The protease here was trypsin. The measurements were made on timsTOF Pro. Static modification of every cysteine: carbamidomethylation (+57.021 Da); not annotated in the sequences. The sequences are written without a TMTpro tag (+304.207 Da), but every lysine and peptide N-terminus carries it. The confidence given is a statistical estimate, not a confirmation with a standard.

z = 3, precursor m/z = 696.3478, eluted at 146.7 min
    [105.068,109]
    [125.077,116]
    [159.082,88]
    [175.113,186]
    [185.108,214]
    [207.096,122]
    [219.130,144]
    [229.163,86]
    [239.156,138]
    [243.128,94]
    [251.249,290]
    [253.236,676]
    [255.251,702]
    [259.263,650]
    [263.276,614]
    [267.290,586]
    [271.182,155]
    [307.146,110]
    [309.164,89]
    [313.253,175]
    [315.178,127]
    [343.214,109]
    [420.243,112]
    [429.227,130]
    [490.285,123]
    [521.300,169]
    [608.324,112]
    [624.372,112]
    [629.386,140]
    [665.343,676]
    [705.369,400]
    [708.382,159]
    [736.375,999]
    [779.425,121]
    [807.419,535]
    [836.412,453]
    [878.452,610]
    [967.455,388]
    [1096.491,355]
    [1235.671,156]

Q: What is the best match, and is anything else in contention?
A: DTSGAAALEMMSQAMIR (secure)

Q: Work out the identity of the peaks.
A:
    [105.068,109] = unknown
    [125.077,116] = unknown
    [159.082,88] = unknown
    [175.113,186] = unknown
    [185.108,214] = unknown
    [207.096,122] = unknown
    [219.130,144] = unknown
    [229.163,86] = unknown
    [239.156,138] = unknown
    [243.128,94] = unknown
    [251.249,290] = unknown
    [253.236,676] = unknown
    [255.251,702] = unknown
    [259.263,650] = unknown
    [263.276,614] = unknown
    [267.290,586] = unknown
    [271.182,155] = unknown
    [307.146,110] = unknown
    [309.164,89] = unknown
    [313.253,175] = unknown
    [315.178,127] = unknown
    [343.214,109] = unknown
    [420.243,112] = b1
    [429.227,130] = unknown
    [490.285,123] = y4
    [521.300,169] = unknown
    [608.324,112] = b3
    [624.372,112] = unknown
    [629.386,140] = unknown
    [665.343,676] = b4
    [705.369,400] = y6
    [708.382,159] = a5
    [736.375,999] = b5
    [779.425,121] = a6
    [807.419,535] = b6
    [836.412,453] = y7
    [878.452,610] = b7
    [967.455,388] = y8
    [1096.491,355] = y9
    [1235.671,156] = unknown

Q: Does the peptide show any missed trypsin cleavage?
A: Count: 0.

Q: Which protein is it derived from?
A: RNA polymerase II-associated factor 1 homolog (I79_010774, G3HJD2), residues 235 to 251; the same sequence is also encoded elsewhere (other genes: 1).

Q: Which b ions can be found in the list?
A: b1, b3, b4, b5, b6 and b7.